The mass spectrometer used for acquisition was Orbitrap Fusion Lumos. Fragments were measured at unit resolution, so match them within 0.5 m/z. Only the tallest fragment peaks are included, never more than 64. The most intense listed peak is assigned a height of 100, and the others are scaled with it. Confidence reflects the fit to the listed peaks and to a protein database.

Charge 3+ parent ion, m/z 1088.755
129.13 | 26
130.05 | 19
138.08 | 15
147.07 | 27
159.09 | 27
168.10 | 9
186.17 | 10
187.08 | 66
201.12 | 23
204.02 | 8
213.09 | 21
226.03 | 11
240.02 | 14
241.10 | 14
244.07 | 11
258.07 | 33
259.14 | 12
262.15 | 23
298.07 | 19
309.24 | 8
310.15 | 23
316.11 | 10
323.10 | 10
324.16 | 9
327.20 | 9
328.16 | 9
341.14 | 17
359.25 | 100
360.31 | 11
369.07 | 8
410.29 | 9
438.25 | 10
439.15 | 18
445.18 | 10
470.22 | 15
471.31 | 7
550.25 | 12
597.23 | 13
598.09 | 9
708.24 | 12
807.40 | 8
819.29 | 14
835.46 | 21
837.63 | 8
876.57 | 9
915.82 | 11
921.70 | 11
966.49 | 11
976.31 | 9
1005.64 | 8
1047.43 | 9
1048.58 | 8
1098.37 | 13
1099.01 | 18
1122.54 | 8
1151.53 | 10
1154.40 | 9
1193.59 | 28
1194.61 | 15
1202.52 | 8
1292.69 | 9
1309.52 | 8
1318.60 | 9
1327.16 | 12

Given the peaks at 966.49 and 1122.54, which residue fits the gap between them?
Delta = 156.05; match: arginine (R) (residue mass 156.10).

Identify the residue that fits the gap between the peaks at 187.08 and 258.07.
Spacing 70.99 -> alanine (A), residue mass 71.04.

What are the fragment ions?
147.07 -> y1 +K | 262.15 -> y2 +D | 359.25 -> y3 +P | 708.24 -> y6 +GYE | 966.49 -> y8 +EE | 1122.54 -> y9 +R | 1193.59 -> y10 +A | 876.57 -> y15^2+ | 1005.64 -> y17^2+ +EE | 187.08 -> b2 +GE | 258.07 -> b3 +A | 129.13 -> y1-H2O | 470.22 -> y4-H2O | 240.02 -> b3-H2O | 369.07 -> b4-H2O | 159.09 -> a2 | 1098.37 -> y19^2+ or a10 | 360.31 -> y3 M+1 | 1194.61 -> y10 M+1

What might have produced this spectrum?
1) GEAEQS[Phospho]EEEGEEEDKAEDAREEGYEPDK - very strong, 99%

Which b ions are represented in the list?
b2 and b3.

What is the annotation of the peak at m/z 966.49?
m/z 966.49: y8, the last 8 residues (EEGYEPDK), charge 1+.

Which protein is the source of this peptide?
Microtubule-associated protein 1B (Map1b, P14873), residues 1008 to 1035.